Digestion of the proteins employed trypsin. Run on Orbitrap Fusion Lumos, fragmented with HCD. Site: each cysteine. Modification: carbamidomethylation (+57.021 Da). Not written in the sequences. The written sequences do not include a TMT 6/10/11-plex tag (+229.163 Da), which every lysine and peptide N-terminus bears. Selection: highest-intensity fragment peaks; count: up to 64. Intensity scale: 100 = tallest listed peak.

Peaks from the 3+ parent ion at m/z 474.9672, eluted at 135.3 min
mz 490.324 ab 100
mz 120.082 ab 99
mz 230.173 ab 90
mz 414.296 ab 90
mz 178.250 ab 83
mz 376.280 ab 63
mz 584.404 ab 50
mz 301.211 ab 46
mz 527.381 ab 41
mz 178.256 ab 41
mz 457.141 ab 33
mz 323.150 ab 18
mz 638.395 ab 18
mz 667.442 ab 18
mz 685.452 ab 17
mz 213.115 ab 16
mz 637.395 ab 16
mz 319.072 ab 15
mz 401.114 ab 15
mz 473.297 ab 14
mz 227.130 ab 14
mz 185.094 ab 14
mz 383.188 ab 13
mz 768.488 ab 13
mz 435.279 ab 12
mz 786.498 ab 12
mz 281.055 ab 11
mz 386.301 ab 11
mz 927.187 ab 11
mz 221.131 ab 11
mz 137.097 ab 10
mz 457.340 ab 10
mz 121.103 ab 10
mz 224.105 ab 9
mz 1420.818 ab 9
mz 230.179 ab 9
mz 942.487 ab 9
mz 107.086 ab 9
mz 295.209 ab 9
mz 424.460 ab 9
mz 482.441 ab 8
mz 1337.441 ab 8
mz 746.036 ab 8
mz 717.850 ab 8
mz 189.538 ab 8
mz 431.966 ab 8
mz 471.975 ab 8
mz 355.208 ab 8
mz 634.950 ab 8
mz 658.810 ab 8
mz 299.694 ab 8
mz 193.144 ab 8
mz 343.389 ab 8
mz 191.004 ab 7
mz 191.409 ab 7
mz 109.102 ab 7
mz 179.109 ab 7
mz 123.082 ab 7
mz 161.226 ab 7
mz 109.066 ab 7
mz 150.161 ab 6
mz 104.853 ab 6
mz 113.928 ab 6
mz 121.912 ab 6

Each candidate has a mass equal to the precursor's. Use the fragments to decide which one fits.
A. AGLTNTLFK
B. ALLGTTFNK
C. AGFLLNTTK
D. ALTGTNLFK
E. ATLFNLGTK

Answer: B
For the b and y ions, the match counts are 2 for A, 9 for B, 2 for C, 3 for D and 2 for E.

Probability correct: 0.99
Fragment annotation: 376.280 is y1, 490.324 is y2, 637.395 is y3, 301.211 is b1, 414.296 is b2, 527.381 is b3, 584.404 is b4, 685.452 is b5, 786.498 is b6, 473.297 is y2-17, 667.442 is b5-18, 768.488 is b6-18, 386.301 is a2, 120.082 is F immonium, 230.173 is cleaved tag